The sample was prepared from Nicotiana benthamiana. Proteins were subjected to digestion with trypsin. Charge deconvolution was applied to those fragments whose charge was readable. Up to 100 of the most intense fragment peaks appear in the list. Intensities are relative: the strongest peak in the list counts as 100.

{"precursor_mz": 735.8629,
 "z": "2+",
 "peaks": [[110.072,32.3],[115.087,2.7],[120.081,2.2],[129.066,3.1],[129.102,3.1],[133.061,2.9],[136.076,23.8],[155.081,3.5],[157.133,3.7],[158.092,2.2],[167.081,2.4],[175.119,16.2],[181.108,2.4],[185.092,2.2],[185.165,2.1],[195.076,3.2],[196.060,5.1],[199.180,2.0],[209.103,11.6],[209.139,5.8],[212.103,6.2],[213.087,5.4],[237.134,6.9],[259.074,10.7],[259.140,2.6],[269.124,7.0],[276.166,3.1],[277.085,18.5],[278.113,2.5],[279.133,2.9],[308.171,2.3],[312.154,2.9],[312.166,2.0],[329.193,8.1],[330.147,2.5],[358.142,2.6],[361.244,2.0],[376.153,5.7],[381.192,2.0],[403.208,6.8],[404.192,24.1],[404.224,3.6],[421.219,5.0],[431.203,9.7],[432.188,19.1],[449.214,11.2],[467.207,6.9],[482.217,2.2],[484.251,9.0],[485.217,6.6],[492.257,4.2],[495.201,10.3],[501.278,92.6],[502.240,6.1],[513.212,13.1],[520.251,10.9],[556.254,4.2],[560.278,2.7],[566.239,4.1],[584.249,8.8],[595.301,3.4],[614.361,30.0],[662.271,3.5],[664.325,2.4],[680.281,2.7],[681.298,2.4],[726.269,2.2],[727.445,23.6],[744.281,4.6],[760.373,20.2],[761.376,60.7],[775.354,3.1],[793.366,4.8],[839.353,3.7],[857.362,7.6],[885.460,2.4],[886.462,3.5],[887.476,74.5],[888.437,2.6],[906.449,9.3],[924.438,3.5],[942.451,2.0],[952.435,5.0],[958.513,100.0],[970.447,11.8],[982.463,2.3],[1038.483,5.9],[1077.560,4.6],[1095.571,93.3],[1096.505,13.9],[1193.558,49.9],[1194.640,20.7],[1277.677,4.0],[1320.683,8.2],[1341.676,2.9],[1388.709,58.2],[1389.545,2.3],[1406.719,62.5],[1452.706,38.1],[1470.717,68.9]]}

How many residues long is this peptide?
The peptide is 13 residues long.

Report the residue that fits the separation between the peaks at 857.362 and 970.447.
That is a gap of 113.085, so it matches leucine or isoleucine (L/I) (residue mass 113.084).

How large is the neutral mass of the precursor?
1469.711 Da, obtained as 2 × (m/z − 1.00728).

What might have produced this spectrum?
{"EM[Oxidation]VHAC[Carbamidomethyl]LLPGATR": "very strong, 99%"}

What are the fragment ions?
110.072: imm H
129.066: internal GA
155.081: internal PG
158.092: y1-NH3
175.119: y1
181.108: internal HA-CO
209.103: internal HA
209.139: internal VH-CO
213.087: b2-CH4SO
237.134: internal VH
259.074: b2-H2O
259.140: y2-NH3
276.166: y2
277.085: b2
308.171: internal VHA
312.154: b3-CH4SO
329.193: y3-H2O
358.142: b3-H2O
376.153: b3
404.224: y4
449.214: b4-CH4SO
482.217: internal HAC[Carbamidomethyl]L
484.251: y5-NH3
485.217: a4
495.201: b4-H2O
501.278: y5
513.212: b4
520.251: b5-CH4SO
556.254: a5
566.239: b5-H2O
584.249: b5
614.361: y6
680.281: b6-CH4SO
726.269: b6-H2O
727.445: y7
744.281: b6
793.366: b7-CH4SO
839.353: b7-H2O
857.362: b7
887.476: y8
906.449: b8-CH4SO
942.451: a8
952.435: b8-H2O
958.513: y9
970.447: b8
1077.560: y10-H2O
1095.571: y10
1194.640: y11
1277.677: y12-CH4SO
1341.676: y12
1470.717: precursor

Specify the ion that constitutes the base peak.
m/z 958.513 is identified as y9, representing the last 9 residues (ACLLPGATR), charge 1+.

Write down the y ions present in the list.
y1, y2, y4, y5, y6, y7, y8, y9, y10, y11 and y12.

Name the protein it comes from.
Small ribosomal subunit protein uS14c (rps14, Q3C1I0, Nicotiana sylvestris), residues 85 to 97; it is shared, with other genes numbering 1.

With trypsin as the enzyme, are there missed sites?
None present.